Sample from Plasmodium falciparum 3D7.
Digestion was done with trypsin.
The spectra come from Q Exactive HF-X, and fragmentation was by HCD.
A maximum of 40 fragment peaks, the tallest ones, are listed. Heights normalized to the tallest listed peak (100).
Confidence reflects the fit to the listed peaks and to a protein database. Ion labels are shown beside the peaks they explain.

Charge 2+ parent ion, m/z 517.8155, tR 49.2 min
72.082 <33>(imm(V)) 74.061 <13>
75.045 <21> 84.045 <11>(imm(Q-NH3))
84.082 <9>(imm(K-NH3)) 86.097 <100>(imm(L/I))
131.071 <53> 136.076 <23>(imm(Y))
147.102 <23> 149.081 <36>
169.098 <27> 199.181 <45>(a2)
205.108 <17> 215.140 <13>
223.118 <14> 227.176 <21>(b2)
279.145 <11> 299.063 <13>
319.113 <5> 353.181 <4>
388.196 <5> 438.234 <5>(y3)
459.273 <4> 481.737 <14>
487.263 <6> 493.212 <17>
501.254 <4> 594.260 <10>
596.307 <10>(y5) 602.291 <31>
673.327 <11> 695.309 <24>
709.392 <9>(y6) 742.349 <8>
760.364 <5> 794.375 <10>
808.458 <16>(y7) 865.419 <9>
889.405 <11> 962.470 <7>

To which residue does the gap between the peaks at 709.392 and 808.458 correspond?
A gap of 99.066 fits valine (V), residue mass 99.068.

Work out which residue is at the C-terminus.
Lysine (K)

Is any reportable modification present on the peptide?
No, nothing to report.

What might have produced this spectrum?
LIVISAYQK
ID confidence: 0.98
Lower-ranked matches: n/a

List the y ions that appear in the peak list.
y3, y5, y6 and y7.